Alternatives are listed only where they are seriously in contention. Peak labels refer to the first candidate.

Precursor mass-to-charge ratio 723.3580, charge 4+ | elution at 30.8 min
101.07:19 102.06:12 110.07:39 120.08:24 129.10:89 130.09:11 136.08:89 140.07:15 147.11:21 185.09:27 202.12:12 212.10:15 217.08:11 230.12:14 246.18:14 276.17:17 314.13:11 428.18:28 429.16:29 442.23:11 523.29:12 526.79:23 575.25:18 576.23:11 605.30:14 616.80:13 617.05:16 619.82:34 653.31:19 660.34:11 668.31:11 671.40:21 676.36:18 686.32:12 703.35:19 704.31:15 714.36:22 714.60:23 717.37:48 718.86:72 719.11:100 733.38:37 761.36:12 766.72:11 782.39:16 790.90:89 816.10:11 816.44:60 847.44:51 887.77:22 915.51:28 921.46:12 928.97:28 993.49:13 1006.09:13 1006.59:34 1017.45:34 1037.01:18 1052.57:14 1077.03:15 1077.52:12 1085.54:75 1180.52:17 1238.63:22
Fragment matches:
- 147.11: y1
- 246.18: y2
- 523.29: y4
- 717.37: y6
- 816.44: y7
- 915.51: y8
- 1052.57: y9
- 526.79: y9++
- 1238.63: y11
- 619.82: y11++
- 676.36: y12++
- 733.38: y13++
- 790.90: y14++
- 847.44: y15++
- 928.97: y16++
- 993.49: y17++
- 1037.01: y18++
- 1085.54: y19++
- 766.72: y20+++
- 887.77: y23+++
- 921.46: y24+++
- 230.12: b2
- 129.10: y1-H2O
- 130.09: y1-NH3
- 782.39: y14-NH3++
- 212.10: b2-H2O
- 314.13: b3-NH3
- 428.18: b4-H2O
- 429.16: b4-NH3
- 575.25: b5-H2O
- 576.23: b5-NH3
- 703.35: b6-H2O
- 1017.45: b9-NH3
- 1180.52: b10-NH3
- 101.07: a1
- 202.12: a2
- 718.86: prec-H2O++++
- 719.11: prec-NH3++++
- 185.09: internal PS
- 217.08: internal TD
- 276.17: internal FK
- 442.23: internal KPSE
- 102.06: imm E
- 110.07: imm H
- 120.08: imm F
- 136.08: imm Y
Ranking:
1) QTTDFKPSEYLDNIGEHVVGHNYVK (confidence 99%)
Modified residues: none
Calculated mass: 2889.3933 Da
Bond coverage: 19 of 24
Source protein: F420-non-reducing hydrogenase subunit alpha (vhuA, Q6LWL5)
Residues: 248-272
Organism: Methanococcus maripaludis
Precursor neutral mass: 2889.403 Da
Order taken from the database: T3-F5, G15-E16, G20-H21, N22-Y23

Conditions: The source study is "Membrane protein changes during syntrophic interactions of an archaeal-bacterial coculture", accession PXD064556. Species in the dataset: Nitratidesulfovibrio vulgaris str. Hildenborough and Methanococcus maripaludis S2. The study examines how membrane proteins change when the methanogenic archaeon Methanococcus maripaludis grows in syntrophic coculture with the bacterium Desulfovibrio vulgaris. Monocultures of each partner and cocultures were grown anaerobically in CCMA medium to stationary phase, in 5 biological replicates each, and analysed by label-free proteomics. The peptides result from digestion with trypsin. The peptide ions were fragmented by HCD; the mass spectrometer was Orbitrap Exploris 480.